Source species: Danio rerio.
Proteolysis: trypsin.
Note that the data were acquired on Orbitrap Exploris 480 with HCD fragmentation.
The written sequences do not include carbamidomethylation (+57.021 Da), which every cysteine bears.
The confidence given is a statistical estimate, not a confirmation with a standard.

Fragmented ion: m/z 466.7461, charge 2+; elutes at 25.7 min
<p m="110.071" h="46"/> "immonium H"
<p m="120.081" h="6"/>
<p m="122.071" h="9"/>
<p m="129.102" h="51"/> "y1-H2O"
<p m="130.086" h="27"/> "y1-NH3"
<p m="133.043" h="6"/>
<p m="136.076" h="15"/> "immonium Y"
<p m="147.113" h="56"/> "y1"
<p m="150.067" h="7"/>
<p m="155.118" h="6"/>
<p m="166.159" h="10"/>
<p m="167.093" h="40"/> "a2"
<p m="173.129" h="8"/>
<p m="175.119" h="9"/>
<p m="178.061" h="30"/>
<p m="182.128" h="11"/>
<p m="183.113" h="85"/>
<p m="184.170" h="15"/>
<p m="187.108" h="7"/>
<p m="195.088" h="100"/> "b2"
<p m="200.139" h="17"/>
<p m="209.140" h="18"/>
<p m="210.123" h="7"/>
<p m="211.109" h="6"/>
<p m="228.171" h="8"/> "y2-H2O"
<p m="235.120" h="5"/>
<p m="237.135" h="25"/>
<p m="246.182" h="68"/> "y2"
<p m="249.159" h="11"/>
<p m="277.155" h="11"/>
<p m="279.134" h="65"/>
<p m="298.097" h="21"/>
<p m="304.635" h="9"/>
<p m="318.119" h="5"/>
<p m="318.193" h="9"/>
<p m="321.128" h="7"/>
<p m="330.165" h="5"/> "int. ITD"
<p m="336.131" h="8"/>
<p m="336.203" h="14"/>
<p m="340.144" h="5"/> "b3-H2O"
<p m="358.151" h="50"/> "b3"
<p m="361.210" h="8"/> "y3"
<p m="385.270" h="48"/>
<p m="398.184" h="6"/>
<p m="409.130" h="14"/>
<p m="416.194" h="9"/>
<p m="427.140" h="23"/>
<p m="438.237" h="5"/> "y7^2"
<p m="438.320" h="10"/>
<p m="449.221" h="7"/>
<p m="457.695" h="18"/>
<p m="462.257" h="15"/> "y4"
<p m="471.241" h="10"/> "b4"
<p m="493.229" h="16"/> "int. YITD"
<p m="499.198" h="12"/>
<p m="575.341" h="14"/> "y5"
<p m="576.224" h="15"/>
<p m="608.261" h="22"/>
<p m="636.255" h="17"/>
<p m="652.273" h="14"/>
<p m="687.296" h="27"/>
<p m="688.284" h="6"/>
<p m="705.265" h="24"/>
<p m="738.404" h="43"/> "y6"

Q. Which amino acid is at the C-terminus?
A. The residue is lysine (K).

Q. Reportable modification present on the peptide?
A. Nope.

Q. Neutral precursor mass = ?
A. 931.478 Da. Working: subtract the proton mass 1.00728 from the m/z, then multiply by 2.

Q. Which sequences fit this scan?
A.
- GHYITDVK - near certain

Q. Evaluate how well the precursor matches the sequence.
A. m/z calculated: 466.7454. Resulting error: +1.4 ppm.

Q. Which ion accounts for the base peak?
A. m/z 195.088 is b2: the first 2 residues (GH), charge 1+.